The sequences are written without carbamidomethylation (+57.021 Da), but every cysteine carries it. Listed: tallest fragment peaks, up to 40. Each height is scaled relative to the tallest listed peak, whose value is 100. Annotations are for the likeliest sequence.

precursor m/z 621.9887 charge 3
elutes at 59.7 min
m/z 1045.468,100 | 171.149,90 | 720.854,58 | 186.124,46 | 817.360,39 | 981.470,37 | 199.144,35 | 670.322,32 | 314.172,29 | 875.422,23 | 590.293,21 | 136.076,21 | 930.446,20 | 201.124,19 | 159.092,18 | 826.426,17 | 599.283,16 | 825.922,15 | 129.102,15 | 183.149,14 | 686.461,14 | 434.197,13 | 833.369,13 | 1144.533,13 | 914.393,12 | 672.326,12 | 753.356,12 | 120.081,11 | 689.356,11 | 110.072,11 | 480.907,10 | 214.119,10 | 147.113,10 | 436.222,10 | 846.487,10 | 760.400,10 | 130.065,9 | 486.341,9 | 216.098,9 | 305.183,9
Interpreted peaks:
672.326 y10 2+
720.854 y11 2+
825.922 y13 2+
214.119 b2
186.124 a2
110.072 imm H
120.081 imm F
136.076 imm Y
826.426 y13 2+ M+1
Potential peptides:
#1 NVPLPHNYHIDFEIR (60%)

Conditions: Organism: Mus musculus. Sample conditions: material: primary myoblasts; genotype: floxed control (Tnf flox); time: 2 days differentiation; extract: cytoplasmic protein fraction. Protein cleavage by trypsin. Fragmentation: HCD; instrument: Orbitrap Exploris 480.